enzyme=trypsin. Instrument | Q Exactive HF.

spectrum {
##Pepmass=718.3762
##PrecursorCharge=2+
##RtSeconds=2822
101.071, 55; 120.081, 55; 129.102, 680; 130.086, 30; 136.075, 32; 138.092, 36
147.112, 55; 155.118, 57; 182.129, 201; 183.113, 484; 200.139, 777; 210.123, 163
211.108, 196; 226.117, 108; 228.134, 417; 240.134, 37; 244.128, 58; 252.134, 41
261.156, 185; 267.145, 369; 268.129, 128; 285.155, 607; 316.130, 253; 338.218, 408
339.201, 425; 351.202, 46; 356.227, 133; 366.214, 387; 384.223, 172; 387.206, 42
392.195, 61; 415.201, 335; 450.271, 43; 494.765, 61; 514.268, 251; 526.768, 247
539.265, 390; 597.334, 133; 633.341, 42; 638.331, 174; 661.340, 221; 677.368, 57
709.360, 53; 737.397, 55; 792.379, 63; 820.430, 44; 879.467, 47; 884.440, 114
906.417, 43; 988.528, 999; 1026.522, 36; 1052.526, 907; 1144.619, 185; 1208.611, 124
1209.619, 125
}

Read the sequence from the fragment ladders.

Precursor (2+) at m/z 718.3762: neutral mass 1434.738 Da.

y ladder from the C-terminus, baseline water + proton = 19.018:
y1 147.112: +128.094 = K
y2 261.156: +114.044 = N
y3 392.195: +131.039 = M
y4 539.265: +147.070 = F
y5 638.331: +99.066 = V
y6 737.397: +99.066 = V
y7 884.440: +147.043 = M(+15.99)
y9 1052.526: +168.086 = a gap (could be A + P, in either order)
y ion 1208.611: +156.085 = a gap (could be R, or G + V, in either order)
Between the last y ion and the whole peptide (MH+): 227.13 = a gap (could be A + R, or L/I + N, or Q + V, in either order)

Start at 1.007 (a proton) and follow the b series from the N-terminus:
b2 228.134: +227.127 = a gap (could be A + R, or L/I + N, or Q + V, in either order)
b3 285.155: +57.021 = G
b4 384.223: +99.068 = V

Together the steps give <227.127>GV<168.086>M[Oxidation]VVFMNK, with each open stretch written as its mass.

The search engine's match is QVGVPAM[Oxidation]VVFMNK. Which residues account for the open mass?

QV weighs 227.127, for the gap of 227.127.
PA weighs 168.090, for the gap of 168.086.
The peptide's calculated mass is 1434.736 Da.

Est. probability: 99%
Peak assignments:
ion	m/z
y(1)	147.112
y(2)	261.156
y(3)	392.195
y(4)	539.265
y(5)	638.331
y(6)	737.397
y(7)	884.440
y(9)	1052.526
y(9)++	526.768
y(11)	1208.611
b(2)	228.134
b(3)	285.155
b(4)	384.223
y(1)-H2O	129.102
y(1)-NH3	130.086
y(2)-NH3	244.128
y(9)-CH4SO	988.528
y(9)-CH4SO++	494.765
y(11)-CH4SO	1144.619
b(2)-H2O	210.123
b(2)-NH3	211.108
b(3)-H2O	267.145
b(3)-NH3	268.129
b(4)-H2O	366.214
b(9)-H2O	879.467
a(1)	101.071
a(2)	200.139
a(4)	356.227
parent-H2O++	709.360
internal PAM[Oxidation]	316.130
internal VPAM[Oxidation]	415.201
internal PAM[Oxidation]VV	514.268
internal PAM[Oxidation]VVF	661.340
Imm-F	120.081
y(11) isotope	1209.619